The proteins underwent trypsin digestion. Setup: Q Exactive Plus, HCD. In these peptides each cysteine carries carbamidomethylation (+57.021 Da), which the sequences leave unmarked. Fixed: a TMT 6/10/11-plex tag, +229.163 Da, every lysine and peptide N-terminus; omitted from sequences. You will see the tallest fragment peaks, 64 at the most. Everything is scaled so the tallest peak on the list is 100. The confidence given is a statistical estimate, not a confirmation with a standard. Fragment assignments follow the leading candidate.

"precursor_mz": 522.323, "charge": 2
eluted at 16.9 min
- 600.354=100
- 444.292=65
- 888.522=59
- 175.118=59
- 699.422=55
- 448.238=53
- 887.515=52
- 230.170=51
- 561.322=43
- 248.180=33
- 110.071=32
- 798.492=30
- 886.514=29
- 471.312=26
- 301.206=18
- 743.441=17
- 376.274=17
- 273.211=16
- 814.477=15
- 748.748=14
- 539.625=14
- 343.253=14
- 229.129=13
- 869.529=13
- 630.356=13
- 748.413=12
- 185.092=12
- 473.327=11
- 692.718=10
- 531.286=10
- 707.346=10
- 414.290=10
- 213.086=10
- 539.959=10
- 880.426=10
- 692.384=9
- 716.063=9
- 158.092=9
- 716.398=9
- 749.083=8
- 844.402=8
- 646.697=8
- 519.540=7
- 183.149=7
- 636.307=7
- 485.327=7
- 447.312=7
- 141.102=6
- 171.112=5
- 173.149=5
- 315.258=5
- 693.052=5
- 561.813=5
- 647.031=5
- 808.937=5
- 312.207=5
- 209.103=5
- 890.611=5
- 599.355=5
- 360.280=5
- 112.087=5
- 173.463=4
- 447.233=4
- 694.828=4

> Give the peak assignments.
- y1 +R, 175.118
- y4 +VVA, 444.292
- y6 +AD, 630.356
- y7 +I, 743.441
- b1 +A, 301.206
- b2 +I, 414.290
- b3 +A, 485.327
- b4 +D, 600.354
- b5 +V, 699.422
- b6 +V, 798.492
- b7 +A, 869.529
- y1-NH3, 158.092
- y2-NH3, 229.129
- a1, 273.211
- imm. R-NH3, 112.087
- cleaved tag, 230.170

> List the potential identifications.
AIADVVAR 99%

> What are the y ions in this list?
y1, y4, y6 and y7.

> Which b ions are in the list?
b1, b2, b3, b4, b5, b6 and b7.